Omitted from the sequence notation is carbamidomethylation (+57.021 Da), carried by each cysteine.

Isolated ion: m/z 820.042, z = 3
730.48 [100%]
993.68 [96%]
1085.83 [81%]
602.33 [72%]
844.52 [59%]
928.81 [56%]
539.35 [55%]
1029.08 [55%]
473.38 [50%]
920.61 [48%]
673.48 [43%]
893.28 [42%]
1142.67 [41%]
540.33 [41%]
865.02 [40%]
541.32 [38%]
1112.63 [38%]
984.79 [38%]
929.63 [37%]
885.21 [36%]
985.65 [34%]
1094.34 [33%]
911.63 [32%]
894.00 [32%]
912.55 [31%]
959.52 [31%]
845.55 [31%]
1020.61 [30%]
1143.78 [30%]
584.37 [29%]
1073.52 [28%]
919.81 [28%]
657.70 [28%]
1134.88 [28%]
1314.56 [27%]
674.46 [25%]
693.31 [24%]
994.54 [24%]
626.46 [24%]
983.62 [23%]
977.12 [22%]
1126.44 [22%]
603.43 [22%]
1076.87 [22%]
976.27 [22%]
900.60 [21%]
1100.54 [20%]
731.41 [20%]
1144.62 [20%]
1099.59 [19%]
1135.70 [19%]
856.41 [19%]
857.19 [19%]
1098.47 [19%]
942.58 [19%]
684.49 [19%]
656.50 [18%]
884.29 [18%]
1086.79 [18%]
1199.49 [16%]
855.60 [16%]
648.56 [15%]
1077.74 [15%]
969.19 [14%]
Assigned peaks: 473.38 is y4 | 584.37 is y5-H2O | 602.33 is y5 | 656.50 is b7-H2O or y6-NH3 | 673.48 is y6 | 684.49 is b13-H2O 2+ | 693.31 is b13 2+ | 730.48 is y7 | 844.52 is y8 | 845.55 is y8 isotope | 865.02 is b16 2+ | 893.28 is y16 2+ or b17 2+ | 928.81 is y17 2+ or b18 2+ | 959.52 is y9 | 993.68 is b19 2+ | 1029.08 is b20 2+ | 1073.52 is y10 | 1094.34 is y20 2+ | 1112.63 is b10 | 1142.67 is b22 2+ | 1199.49 is b11 | 1314.56 is b12
Best hit: TAVSLMAHWDSDANDNGAEANLR - 99%
Mods: none
Elemental formula: C101H156N32O38S
Share of listed intensity explained: 45%
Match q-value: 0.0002
From protein: Citrate synthase (B9G79_15575, A0A1Z3NBN3)
Protein positions: 103-125
Measured neutral mass: 2457.104 Da
Residues whose order the peaks leave open: T1-V3, S4-D10, N21-L22

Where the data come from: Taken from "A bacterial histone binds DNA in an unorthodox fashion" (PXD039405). Recorded for this sample: organism: Bdellovibrio bacteriovorus; material: cells; extract: sucrose gradient top fraction (soluble cytosolic proteins); method: LTQ Orbitrap Velos, CID, 120 min stepped gradient. Enzyme: trypsin. Fragmented using CID. Low-resolution MS/MS; allow 0.5 m/z on fragment masses.